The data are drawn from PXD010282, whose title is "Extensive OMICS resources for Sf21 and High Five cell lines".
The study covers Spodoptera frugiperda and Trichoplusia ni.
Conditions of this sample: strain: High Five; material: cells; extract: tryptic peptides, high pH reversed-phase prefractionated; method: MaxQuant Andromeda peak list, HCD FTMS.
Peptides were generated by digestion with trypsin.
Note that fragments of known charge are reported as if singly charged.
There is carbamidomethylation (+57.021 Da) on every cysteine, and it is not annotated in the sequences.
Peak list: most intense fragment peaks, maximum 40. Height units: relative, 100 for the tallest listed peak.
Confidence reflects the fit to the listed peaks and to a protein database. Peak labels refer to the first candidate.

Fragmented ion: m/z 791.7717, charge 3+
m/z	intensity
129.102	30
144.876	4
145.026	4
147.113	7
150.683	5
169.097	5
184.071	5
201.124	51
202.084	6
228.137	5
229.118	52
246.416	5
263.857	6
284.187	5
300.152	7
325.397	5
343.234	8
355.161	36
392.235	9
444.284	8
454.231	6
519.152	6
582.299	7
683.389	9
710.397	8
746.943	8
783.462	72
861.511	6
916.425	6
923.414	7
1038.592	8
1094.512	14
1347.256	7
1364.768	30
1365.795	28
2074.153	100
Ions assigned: {"147.113": "y1 +K", "343.234": "y3 +PV", "444.284": "y4 +T", "783.462": "y7 +PIE", "392.235": "y7^2", "1364.768": "y13", "746.943": "y14^2 +K", "2074.153": "y19", "229.118": "b2 +DI", "300.152": "b3 +A", "129.102": "y1-H2O", "201.124": "a2", "169.097": "internal-AP", "355.161": "internal-PEQ", "454.231": "internal-PEQV"}
Proposed peptide: DIAPEQVQKPAADVKPIETPVK [90%]
Formula: C106H177N27O34 | Theoretical neutral mass: 2372.2951 Da | Intensity explained: 74% | Protein: Translation initiation factor eIF2B subunit delta (LOC113496780, A0A7E5VUG7) | Organism: Trichoplusia ni | Residues whose order the peaks leave open: D1-I2, P4-Q8, P10-K15, P16-E18, P20-V21